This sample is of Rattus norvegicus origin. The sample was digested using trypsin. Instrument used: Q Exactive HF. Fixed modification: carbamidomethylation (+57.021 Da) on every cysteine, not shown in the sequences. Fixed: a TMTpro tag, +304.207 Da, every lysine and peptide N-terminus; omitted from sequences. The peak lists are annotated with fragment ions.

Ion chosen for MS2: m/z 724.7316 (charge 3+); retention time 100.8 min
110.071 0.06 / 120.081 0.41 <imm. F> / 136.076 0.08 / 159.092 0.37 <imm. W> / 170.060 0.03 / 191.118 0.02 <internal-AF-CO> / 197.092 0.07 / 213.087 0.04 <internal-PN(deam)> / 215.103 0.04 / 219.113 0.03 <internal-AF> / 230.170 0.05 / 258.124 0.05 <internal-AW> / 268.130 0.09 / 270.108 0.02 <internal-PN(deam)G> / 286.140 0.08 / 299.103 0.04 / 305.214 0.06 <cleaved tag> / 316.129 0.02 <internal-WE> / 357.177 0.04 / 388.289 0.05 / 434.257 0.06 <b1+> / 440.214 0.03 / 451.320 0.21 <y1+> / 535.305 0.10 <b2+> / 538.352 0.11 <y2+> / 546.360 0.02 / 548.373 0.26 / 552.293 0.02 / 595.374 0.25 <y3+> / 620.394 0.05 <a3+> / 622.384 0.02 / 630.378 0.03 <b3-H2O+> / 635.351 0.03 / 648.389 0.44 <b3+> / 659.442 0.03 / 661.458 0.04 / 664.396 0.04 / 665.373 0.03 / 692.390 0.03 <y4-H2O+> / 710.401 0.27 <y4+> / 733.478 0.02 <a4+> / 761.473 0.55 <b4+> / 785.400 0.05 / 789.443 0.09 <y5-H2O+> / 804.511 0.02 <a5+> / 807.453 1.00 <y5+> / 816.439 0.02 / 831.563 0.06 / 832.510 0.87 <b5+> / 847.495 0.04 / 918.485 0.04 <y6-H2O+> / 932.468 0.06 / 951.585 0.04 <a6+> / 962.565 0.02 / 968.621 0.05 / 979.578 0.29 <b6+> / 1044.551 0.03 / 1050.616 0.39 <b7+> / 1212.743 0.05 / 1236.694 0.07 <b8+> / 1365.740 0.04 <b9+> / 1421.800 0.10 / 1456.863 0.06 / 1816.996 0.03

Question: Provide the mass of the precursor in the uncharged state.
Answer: With 1.00728 as the proton mass, (m/z − 1.00728) × 3 = 2171.173 Da.

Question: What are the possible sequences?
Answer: ETIIAFAWEPN(deam)GSK (very strong)

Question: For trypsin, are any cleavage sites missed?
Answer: No missed sites.

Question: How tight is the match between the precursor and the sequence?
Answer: Referenced to the computed m/z of 724.7326, the error is -1.4 ppm.

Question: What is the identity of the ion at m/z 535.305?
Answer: Assignment for m/z 535.305: b2+, i.e. the first 2 residues (ET), charge 1+.

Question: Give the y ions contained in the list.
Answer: y1, y2, y3, y4 and y5.